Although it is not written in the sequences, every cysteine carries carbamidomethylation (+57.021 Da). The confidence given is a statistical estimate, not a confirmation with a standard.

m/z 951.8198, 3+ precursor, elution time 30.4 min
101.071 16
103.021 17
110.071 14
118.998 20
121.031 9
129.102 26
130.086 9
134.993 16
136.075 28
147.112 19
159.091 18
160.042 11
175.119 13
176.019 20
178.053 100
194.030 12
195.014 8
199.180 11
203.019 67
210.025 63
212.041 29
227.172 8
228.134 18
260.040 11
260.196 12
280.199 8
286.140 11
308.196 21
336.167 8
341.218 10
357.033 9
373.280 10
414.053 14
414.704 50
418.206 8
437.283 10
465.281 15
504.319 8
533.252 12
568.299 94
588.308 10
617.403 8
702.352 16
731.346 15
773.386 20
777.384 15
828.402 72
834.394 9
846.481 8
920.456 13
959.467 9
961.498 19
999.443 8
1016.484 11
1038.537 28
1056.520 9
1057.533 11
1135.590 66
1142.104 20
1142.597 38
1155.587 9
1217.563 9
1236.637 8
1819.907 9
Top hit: LSQSPLGSSLGQGYLETPPLPPTPTCR
Confidence: 0.90
Alternatives: none
Mods: only the fixed ones
Chemical formula: C125H201N33O41S
Monoisotopic mass: 2852.4378 Da
Error: -0.1 ppm
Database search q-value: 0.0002
Protein: Ciliary microtubule inner protein 4 (Cimip4, Q9D9J2)
Protein positions: 47-73
Precursor neutral mass: 2852.438 Da
Peak identities:
101.071 16 Q immonium
103.021 17 ?
110.071 14 ?
118.998 20 ?
121.031 9 ?
129.102 26 ?
130.086 9 ?
134.993 16 ?
136.075 28 Y immonium
147.112 19 ?
159.091 18 ?
160.042 11 ?
175.119 13 y1
176.019 20 ?
178.053 100 ?
194.030 12 ?
195.014 8 ?
199.180 11 ?
203.019 67 ?
210.025 63 ?
212.041 29 ?
227.172 8 ?
228.134 18 ?
260.040 11 ?
260.196 12 ?
280.199 8 ?
286.140 11 ?
308.196 21 internal PPL
336.167 8 ?
341.218 10 ?
357.033 9 ?
373.280 10 ?
414.053 14 ?
414.704 50 y7^2+
418.206 8 ?
437.283 10 ?
465.281 15 ?
504.319 8 ?
533.252 12 y4
568.299 94 y10^2+
588.308 10 ?
617.403 8 ?
702.352 16 ?
731.346 15 y6
773.386 20 ?
777.384 15 ?
828.402 72 y7
834.394 9 ?
846.481 8 ?
920.456 13 ?
959.467 9 ?
961.498 19 ?
999.443 8 ?
1016.484 11 ?
1038.537 28 y9
1056.520 9 ?
1057.533 11 ?
1135.590 66 y10
1142.104 20 ?
1142.597 38 ?
1155.587 9 b12
1217.563 9 ?
1236.637 8 y11
1819.907 9 ?

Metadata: The origin of the sample is Mus musculus. The sample: strain: C57BL/6; material: testis lysate; treatment: anti-TSSK2 immunoprecipitation; extract: co-immunoprecipitation on Protein G beads. The sample was digested using trypsin. Tandem mass spectra were obtained on Q Exactive HF by means of HCD fragmentation.